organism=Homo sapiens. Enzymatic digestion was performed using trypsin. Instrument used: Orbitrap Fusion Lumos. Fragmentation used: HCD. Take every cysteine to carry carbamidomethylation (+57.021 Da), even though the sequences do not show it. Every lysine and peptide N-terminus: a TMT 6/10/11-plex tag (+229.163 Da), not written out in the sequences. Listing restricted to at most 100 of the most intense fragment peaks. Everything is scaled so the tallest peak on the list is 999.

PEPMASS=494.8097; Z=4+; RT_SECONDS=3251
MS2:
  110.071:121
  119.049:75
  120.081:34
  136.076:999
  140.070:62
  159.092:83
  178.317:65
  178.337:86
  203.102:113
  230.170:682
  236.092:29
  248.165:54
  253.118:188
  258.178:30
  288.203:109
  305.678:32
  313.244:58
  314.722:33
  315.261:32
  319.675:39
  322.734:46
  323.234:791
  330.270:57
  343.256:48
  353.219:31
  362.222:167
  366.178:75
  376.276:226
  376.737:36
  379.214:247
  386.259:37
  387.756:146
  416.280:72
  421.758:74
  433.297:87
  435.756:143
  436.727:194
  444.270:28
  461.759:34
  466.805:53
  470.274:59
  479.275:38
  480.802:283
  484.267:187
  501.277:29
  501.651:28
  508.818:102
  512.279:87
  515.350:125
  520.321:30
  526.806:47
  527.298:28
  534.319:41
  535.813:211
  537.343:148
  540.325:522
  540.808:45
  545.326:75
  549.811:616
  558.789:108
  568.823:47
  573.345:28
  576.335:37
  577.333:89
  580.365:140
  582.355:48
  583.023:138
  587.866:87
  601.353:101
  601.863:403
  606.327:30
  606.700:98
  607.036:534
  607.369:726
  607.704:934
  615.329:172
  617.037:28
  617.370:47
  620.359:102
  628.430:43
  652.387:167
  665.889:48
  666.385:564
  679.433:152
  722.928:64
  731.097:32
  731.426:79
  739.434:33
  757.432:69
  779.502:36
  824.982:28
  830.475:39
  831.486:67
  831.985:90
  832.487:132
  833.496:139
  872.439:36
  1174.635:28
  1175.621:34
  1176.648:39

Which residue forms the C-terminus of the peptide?
It is lysine (K).

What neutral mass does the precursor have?
It is 1975.210 Da, since (m/z − 1.00728) × 4 gives that value.

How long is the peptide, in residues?
Peptide length = 10 residues.

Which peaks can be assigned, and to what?
376.276 = y(1) +K; 323.234 = y(3)^2 +IR; 387.756 = y(4)^2 +E; 508.818 = y(6)^2 +LE; 573.345 = y(7)^2 +E; 501.651 = y(8)^3 +K; 545.326 = y(9)^3 +M; 343.256 = b(1) +L; 416.280 = b(3)^2 +MK; 480.802 = b(4)^2 +E; 537.343 = b(5)^2 +L; 601.863 = b(6)^2 +E; 666.385 = b(7)^2 +E; 722.928 = b(8)^2 +I; 534.319 = b(9)^3 +R; 515.350 = y(2)-17; 258.178 = y(2)-17^2; 628.430 = y(3)-17; 314.722 = y(3)-17^2; 315.261 = a(1); 230.170 = intact tag

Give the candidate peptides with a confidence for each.
LMKELEEIRK
Assignment confidence: almost certain, 99%